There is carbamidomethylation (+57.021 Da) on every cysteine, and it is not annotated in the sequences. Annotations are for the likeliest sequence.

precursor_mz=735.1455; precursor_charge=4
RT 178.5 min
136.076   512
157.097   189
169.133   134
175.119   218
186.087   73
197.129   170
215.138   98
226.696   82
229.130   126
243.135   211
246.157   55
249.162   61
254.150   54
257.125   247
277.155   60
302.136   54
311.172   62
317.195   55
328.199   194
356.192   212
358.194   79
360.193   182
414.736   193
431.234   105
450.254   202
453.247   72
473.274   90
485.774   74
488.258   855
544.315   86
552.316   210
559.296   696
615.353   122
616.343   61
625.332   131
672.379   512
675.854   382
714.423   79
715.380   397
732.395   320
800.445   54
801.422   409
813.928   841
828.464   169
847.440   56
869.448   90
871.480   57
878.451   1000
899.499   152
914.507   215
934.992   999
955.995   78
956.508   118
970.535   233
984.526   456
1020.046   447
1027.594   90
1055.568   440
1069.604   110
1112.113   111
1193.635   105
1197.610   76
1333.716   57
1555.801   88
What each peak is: nothing assigned
Peptide call: unassigned
Neutral mass: 2936.553 Da

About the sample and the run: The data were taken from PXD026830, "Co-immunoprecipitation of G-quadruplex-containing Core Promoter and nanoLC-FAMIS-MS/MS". The origin of the sample is Homo sapiens. Sample conditions: strain: HEK293T; material: nuclear extract; extract: pull-down with biotinylated G4-containing core promoter DNA; treatment: TMPyP4; dose: 20 µM. For digestion, trypsin was used. Mass spectrometer Orbitrap Exploris 480, fragmentation HCD.